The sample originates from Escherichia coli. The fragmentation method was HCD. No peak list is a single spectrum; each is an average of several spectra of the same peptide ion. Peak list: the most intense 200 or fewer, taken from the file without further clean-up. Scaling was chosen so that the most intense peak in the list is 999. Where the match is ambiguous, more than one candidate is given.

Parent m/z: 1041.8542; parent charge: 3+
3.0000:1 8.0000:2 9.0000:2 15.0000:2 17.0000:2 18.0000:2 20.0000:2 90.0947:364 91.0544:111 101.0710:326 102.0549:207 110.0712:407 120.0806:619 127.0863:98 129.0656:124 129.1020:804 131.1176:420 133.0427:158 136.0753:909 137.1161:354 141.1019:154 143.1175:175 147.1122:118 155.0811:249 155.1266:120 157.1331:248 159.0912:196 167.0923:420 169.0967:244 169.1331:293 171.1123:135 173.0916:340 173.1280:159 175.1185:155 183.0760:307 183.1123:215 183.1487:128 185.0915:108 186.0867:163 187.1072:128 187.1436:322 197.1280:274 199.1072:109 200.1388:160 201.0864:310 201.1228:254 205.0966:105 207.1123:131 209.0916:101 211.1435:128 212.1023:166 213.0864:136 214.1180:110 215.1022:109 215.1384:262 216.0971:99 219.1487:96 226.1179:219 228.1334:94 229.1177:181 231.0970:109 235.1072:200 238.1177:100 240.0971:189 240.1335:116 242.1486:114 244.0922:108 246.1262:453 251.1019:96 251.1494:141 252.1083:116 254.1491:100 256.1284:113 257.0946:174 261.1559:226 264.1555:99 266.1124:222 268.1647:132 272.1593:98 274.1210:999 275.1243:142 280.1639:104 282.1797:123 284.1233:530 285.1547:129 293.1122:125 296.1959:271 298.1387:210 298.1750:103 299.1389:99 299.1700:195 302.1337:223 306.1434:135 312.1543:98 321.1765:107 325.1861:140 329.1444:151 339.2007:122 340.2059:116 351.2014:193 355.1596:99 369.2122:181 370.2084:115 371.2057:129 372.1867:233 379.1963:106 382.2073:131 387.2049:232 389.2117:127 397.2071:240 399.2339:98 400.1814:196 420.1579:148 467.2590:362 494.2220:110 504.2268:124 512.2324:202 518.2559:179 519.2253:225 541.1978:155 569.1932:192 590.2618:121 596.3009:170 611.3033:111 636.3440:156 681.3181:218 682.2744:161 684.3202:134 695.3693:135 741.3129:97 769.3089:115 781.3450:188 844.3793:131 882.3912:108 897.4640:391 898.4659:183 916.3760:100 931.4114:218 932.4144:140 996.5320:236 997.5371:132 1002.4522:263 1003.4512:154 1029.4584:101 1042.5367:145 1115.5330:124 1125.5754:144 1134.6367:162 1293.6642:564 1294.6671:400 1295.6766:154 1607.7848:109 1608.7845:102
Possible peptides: {"EATIDVNALAAKQPVTEQEIASYYEQNK": 0.90}
PTMs: none
Monoisotopic mass: 3122.5408 Da
Bond coverage: 11 of 27
Protein: Periplasmic chaperone PpiD (ppiD, P0ADY1)
Position in protein: 195-222
Assignments: 136.08: immonium Y; 129.10: y1-H2O; 284.12: b3-H2O; 173.09: a2; 101.07: immonium Q; 201.09: b2; 183.08: b2-H2O; 1002.45: y8; 397.21: b4-H2O; 372.19: y3-NH3; 261.16: y2; 302.13: b3; 681.32: y5; 931.41: y7; 102.05: a1; 512.23: b5-H2O; 400.18: DVNA internal; 299.17: NAL internal; 518.26: y4; 1003.45: y8 isotope; 329.14: DVN internal; 325.19: QPV internal; 932.41: y7 isotope; 684.32: PVTEQE internal; 844.38: y6; 371.21: y3-H2O; 285.15: VNA internal; 389.21: y3; 1115.53: y9; 147.11: y1; 370.21: NALA internal; 611.30: b6-H2O; 280.16: PVT-H2O internal; 298.18: PVT internal; 254.15: IAS-H2O internal; 272.16: IAS internal; 399.23: AAKQ internal